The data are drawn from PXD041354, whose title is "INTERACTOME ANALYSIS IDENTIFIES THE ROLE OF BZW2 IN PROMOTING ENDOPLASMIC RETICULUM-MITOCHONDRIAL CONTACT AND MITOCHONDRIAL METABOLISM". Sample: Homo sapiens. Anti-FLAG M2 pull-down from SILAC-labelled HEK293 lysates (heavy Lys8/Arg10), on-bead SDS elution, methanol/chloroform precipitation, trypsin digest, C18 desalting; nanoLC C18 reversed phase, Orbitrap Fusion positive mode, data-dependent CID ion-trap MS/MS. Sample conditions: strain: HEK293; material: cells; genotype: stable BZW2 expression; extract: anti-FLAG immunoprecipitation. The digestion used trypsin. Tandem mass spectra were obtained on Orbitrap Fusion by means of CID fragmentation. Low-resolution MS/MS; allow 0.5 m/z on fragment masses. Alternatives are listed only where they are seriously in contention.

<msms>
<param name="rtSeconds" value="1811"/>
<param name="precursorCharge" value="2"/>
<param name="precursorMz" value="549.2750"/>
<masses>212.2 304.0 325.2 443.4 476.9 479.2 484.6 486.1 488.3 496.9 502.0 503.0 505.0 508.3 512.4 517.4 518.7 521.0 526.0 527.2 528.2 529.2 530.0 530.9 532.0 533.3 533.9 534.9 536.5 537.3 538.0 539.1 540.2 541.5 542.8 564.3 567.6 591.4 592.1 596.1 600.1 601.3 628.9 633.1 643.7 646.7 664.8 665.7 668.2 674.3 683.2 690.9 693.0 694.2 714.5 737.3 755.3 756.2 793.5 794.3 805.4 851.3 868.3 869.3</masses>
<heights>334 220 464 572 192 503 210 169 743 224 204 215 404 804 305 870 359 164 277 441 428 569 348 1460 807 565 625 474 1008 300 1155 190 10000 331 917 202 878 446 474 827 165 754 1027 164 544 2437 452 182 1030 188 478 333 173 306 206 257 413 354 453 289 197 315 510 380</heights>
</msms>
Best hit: EYGM(+15.99)IYLGK(+8.01)
Conf.: 0.90
Molecular formula: C44[13C]6H76N8[15N]2O15S
Monoisotopic mass: 1096.5354 Da
Precursor error: +0.0 ppm
Share of listed intensity explained: 33%
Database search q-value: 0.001
From protein: Staphylococcal nuclease domain-containing protein 1 (SND1, Q7KZF4)
Location: 108-116
Organism: Homo sapiens
Observed mass: 1096.535 Da
Fragment assignments: 212.2 = y2 | 325.2 = y3 | 479.2 = b4-18 | 488.3 = y4 | 540.2 = p-18(2+) | 601.3 = y5 | 755.3 = b6-18 | 868.3 = b7-18